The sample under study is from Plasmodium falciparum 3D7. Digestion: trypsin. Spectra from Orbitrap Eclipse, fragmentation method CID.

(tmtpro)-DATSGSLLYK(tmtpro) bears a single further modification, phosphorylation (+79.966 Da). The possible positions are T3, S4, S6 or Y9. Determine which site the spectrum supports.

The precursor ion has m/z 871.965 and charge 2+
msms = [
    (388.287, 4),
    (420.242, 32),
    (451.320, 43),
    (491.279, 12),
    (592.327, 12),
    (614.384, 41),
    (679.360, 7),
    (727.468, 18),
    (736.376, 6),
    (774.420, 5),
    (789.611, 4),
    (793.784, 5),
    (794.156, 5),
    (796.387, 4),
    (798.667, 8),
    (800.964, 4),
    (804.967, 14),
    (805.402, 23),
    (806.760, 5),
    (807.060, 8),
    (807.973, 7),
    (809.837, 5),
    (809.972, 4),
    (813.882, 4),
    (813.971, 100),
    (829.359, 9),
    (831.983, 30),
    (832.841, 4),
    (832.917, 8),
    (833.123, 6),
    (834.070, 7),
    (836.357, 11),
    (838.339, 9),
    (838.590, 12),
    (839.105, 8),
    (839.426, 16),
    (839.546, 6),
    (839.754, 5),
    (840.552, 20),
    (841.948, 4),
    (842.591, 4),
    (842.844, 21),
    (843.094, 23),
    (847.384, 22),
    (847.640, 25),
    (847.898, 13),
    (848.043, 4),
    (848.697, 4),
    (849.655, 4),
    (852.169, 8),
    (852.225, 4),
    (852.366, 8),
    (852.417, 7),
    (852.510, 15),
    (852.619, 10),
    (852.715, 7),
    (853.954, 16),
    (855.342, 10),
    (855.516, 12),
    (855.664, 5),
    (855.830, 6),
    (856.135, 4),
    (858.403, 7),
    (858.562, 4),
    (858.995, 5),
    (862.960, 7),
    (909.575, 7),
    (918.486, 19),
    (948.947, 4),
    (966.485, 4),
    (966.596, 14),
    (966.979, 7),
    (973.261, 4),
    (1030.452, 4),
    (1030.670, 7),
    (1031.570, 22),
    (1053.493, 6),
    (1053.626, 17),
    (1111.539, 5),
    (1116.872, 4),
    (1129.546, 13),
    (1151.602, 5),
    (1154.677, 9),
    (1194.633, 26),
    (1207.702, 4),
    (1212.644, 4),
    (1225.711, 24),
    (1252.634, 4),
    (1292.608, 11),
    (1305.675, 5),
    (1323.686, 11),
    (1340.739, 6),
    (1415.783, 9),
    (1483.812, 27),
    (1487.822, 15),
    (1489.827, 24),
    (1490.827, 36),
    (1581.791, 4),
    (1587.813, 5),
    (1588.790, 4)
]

On the basis of b4 at 679.360 and b5 at 736.376, the site that fits is S6, not S4. Looking at b3 at 592.327, b4 at 679.360 and b5 at 736.376, the match is with S6, not with T3. With the modification on S6 there is a fit to y2 at 614.384, y3 at 727.468 and y4 at 840.552; with it on Y9 there is not. Site assignment: S6 ((tmtpro)-DATSGS(ph)LLYK(tmtpro)).

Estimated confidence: near certain
Interpreted peaks:
451.32: y1
614.38: y2
727.47: y3
840.55: y4
1151.60: y7
1323.69: y9
420.24: b1
491.28: b2
592.33: b3
679.36: b4
736.38: b5
1129.55: b8
1292.61: b9
909.58: y5-H3PO4
966.60: y6-H3PO4
1053.63: y7-H3PO4
1154.68: y8-H3PO4
1225.71: y9-H3PO4
1305.68: y9-H2O
805.40: b6-H3PO4
918.49: b7-H3PO4
1031.57: b8-H3PO4
1111.54: b8-H2O
1194.63: b9-H3PO4
862.96: precursor-H2O^2